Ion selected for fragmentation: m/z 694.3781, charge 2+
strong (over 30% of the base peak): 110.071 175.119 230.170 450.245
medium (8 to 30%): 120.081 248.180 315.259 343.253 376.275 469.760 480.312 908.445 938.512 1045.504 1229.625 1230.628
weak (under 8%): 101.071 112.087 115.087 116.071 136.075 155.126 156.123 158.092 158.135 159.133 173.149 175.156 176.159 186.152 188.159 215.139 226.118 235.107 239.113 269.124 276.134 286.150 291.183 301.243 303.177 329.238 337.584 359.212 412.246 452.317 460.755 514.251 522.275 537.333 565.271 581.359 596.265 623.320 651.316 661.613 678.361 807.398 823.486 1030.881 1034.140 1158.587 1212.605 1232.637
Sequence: [TMT6plex]-IHTLEDFQR
Est. probability: 99%
Elemental formula: C59[13C]4H99N16[15N]O18
Theoretical neutral mass: 1386.7459 Da
Error: -3.0 ppm
Intensity explained: 70%
Cleavages seen: 7 of 8
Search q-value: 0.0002
Annotation: imm. Q 101.071; imm. H 110.071; imm. R-NH3 112.087; imm. F 120.081; y1-NH3 158.092; y1 175.119; internal TL 215.139; cleaved tag 230.170; internal HT 239.113; internal FQ 276.134; y2-NH3 286.150; y2 303.177; a1 315.259; b1 343.253; b5^2+ 412.246; y3 450.245; a2 452.317; b6-H2O^2+ 460.755; b6^2+ 469.760; b2 480.312; y8-H2O^2+ 514.251; y4 565.271; b3 581.359; y6 807.398; b5 823.486; y7 908.445; b6 938.512; y8 1045.504

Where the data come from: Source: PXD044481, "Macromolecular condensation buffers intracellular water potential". The sample derives from Mus musculus. Experimental condition: material: primary lung fibroblasts; tmt channels: control, hypoosmotic, hyperosmotic, low temperature, high temperature (duplicates) mixed in one run. Proteins were cut into peptides with trypsin. These are HCD spectra acquired on Q Exactive.